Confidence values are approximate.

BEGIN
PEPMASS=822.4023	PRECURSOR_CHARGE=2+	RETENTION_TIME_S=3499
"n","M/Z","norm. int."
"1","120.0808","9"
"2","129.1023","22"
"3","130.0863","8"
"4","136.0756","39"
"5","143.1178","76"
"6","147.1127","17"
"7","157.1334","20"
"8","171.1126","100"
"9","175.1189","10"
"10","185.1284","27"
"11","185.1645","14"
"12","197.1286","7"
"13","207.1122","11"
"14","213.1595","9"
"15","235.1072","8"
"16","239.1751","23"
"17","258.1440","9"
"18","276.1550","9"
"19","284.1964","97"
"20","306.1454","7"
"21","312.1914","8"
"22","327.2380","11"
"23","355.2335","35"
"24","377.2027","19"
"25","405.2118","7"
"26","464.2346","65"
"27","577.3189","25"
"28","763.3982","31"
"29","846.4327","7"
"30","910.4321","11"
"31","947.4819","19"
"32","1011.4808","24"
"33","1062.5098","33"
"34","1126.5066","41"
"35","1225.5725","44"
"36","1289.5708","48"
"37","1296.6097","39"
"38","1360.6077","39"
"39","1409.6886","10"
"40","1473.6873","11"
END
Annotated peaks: 147.1127 is y1+, 276.1550 is y2+, 377.2027 is y3+, 464.2346 is y4+, 577.3189 is y5+, 763.3982 is y6+, 910.4321 is y7+, 1011.4808 is y8+, 1126.5066 is y9+, 1289.5708 is y10+, 1360.6077 is y11+, 1473.6873 is y12+, 171.1126 is b2+, 284.1964 is b3+, 355.2335 is b4+, 129.1023 is y1-H2O+, 130.0863 is y1-NH3+, 258.1440 is y2-H2O+, 846.4327 is y7-CH4SO+, 947.4819 is y8-CH4SO+, 1062.5098 is y9-CH4SO+, 1225.5725 is y10-CH4SO+, 1296.6097 is y11-CH4SO+, 1409.6886 is y12-CH4SO+, 143.1178 is a2+, 327.2380 is a4+, 157.1334 is int(IA-CO), 185.1284 is int(IA), 185.1645 is int(VI-CO), 207.1122 is int(AY-CO), 213.1595 is int(VI), 235.1072 is int(AY), 136.0756 is immonium Y
Candidate peptides:
1. AVIAYDTM[Oxidation]WLSTEK, 99%
Molecular formula: C74H114N16O24S | Monoisotopic mass: 1642.7913 Da | Error: -0.7 ppm | Share of listed intensity explained: 93% | Cleavages seen: 12 of 13 | Order taken from the database: A1-V2

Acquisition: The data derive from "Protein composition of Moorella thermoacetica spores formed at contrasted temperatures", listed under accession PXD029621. The sample is from Moorella thermoacetica ATCC 39073. Sample details: strain: ATCC 39073; material: spores; treatment: sporulation at 55 °C; medium: meat liver agar; extract: total spore protein extract. The peptides come from proteins digested with trypsin. Acquired on Exactive Plus with HCD.